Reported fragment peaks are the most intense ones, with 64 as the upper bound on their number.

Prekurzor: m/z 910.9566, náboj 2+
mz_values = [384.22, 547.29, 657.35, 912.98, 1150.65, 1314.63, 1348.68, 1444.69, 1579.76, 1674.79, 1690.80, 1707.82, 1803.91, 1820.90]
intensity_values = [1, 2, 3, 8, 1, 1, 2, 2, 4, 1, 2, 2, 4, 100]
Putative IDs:
* IQSSGGLSKDDIENMVK | very likely, 90%
Formula: C75H129N21O29S
Precursor mass error: +0.0 ppm
Source protein: Stress-70 protein, mitochondrial (HSPA9, P38646)
Position in protein: 547-563
Organism: Homo sapiens
Measured neutral mass: 1819.899 Da
Residues the ladder does not order: S3-G5, G6-N14, M15-V16
Peak annotations: prec = 1820.90; y15 = 1579.76; y16 = 1707.82; b14 = 1444.69; y16-NH3 = 1690.80; y12 = 1348.68; b16 = 1674.79

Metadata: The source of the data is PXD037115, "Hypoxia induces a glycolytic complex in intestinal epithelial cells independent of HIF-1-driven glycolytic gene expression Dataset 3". Biological source: Homo sapiens. The study asks how hypoxia promotes glycolysis beyond HIF-1-driven transcription of glycolytic enzymes. Rate-limiting glycolytic enzymes were immunoprecipitated from Caco-2 intestinal epithelial cells kept in normoxia or hypoxia (1% O2), and their interactomes were analysed by mass spectrometry. The sample: strain: Caco-2; material: cells. Digested with trypsin. Note that the instrument was Q Exactive. Charge deconvolution was applied to those fragments whose charge was readable.